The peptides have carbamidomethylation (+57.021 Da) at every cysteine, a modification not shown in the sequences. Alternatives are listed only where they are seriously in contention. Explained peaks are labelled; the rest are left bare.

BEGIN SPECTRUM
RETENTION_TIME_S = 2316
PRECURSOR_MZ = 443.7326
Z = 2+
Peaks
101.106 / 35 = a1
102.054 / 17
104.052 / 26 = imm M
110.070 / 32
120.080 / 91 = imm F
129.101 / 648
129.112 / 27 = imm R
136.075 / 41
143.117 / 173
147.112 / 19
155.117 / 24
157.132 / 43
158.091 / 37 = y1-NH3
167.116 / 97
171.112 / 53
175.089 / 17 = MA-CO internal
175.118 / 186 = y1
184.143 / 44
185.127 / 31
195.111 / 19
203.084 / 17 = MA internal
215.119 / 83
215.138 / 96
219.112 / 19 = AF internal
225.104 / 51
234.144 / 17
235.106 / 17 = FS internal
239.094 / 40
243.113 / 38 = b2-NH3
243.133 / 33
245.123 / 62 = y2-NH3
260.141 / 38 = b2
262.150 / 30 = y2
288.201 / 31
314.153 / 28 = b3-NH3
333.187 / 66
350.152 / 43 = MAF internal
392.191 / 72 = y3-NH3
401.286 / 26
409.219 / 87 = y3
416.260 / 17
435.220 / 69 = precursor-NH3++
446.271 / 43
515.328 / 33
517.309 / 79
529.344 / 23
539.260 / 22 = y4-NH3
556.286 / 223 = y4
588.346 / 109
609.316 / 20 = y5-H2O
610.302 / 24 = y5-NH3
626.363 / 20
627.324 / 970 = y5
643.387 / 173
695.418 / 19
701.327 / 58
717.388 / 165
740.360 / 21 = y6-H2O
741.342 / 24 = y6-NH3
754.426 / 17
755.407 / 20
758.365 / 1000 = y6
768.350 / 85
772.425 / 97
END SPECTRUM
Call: KMAFFSR 99%
Monoisotopic mass: 885.4531 Da
Intensity explained: 55%
Protein: Integrin beta-8 (ITGB8, P26012)
Organism: Homo sapiens
Observed mass: 885.451 Da
Order taken from the database: none

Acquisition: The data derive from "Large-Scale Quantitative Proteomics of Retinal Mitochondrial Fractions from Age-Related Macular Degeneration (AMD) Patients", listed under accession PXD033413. Organism(s): Homo sapiens. Label-free quantitative proteomics of organelle (mitochondria)-enriched fractions of retinal pigment epithelium from human donor eyes, comparing donors without AMD (Minnesota Grading System stage 1) with donors with early AMD (stage 2). The aim is to find dysregulation of the RPE mitochondrial proteome during the transition from healthy aging to early AMD. Sample details: material: retinal pigment epithelium, organelle-enriched fraction; clinical group: early AMD (Minnesota Grading System stage 2). Digest: trypsin. Instrument | Orbitrap Fusion Lumos.